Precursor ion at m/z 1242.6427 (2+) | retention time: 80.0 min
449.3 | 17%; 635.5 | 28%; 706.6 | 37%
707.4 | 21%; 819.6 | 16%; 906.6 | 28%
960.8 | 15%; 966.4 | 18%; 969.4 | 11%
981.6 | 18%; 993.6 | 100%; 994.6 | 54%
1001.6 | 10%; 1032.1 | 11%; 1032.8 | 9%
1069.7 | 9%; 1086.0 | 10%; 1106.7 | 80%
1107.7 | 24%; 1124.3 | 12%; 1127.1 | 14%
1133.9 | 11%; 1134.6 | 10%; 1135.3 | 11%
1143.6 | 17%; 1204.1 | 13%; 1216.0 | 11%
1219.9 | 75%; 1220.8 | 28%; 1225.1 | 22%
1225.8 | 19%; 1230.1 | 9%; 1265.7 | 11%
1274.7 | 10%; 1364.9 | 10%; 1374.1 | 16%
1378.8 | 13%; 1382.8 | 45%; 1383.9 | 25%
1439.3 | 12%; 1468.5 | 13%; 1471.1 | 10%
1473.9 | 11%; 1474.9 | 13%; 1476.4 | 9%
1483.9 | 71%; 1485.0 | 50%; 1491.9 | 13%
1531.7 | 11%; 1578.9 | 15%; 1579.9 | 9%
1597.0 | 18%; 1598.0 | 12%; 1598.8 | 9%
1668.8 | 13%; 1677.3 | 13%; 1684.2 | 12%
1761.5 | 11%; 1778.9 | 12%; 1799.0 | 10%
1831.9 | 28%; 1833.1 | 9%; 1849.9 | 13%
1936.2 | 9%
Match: TVELDQDSITYLLSSLASVTSNK
Conf.: high
Modified residues: none; Elemental formula: C107H178N26O41; Precursor mass error: +2.6 ppm; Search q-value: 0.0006; Species: Butyrivibrio fibrisolvens
Ions assigned:
- 993.6: y(10)
- 1106.7: y(11)
- 1219.9: y(12)
- 1483.9: y(14)
- 994.6: y(10) isotope
- 1485.0: y(14) isotope
- 1382.8: y(13)
- 706.6: y(7)
- 1220.8: y(12) isotope
- 906.6: y(9)
- 635.5: y(6)
- 1383.9: y(13) isotope
- 1107.7: y(11) isotope
- 707.4: y(7) isotope
- 1597.0: y(15)
- 449.3: y(4)
- 819.6: y(8)
- 1578.9: b(14)
- 1849.9: b(17)
- 1491.9: b(13)
- 1474.9: b(13)-NH3
- 1378.8: b(12)
- 1684.2: y(16)
- 1778.9: b(16)
- 1598.0: y(15) isotope
- 1133.9: y(21)-H2O^2+
- 1265.7: b(11)
- 1473.9: b(13)-H2O
- 1001.6: b(9)
- 1799.0: y(17)
- 1579.9: b(14) isotope

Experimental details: Sample details: medium: YCFA medium. The digest was prepared with trypsin. The spectra were recorded with CID fragmentation. Fragment tolerance: 0.5 m/z.